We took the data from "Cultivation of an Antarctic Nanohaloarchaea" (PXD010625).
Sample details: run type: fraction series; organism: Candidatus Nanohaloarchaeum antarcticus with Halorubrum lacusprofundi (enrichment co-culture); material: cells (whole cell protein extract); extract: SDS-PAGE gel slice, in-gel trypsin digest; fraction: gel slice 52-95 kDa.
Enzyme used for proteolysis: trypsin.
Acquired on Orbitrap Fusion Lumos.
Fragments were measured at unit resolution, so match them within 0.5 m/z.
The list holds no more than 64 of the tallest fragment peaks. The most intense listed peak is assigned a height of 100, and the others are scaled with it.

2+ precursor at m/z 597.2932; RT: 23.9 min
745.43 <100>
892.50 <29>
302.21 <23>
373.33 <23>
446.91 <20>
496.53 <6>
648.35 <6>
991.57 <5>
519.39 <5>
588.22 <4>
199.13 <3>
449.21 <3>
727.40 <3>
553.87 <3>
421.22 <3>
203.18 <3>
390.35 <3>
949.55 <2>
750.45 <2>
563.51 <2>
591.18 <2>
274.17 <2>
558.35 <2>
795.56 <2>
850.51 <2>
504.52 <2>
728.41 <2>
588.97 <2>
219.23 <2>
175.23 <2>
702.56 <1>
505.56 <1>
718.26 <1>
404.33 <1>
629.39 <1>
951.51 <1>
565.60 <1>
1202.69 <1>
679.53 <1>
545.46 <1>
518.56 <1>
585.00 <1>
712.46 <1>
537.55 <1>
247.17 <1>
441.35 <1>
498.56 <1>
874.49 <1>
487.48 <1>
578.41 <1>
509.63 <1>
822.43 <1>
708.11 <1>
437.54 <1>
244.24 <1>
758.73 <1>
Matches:
#1 SDVFPEEKSR | 0.99
Elemental formula: C51H80N14O19; Precursor error: -0.5 ppm; Intensity explained: 81%; Bond coverage: 7 of 9; Order not shown by the fragments: K8-R10
Identified fragments: 390.35 y3, 519.39 y4, 648.35 y5, 745.43 y6, 892.50 y7, 446.91 y7++, 991.57 y8, 496.53 y8++, 553.87 y9++, 203.18 b2, 302.21 b3, 449.21 b4, 727.40 y6-H2O, 421.22 a4, 373.33 y6++ or y3-NH3, 588.22 precursor-H2O++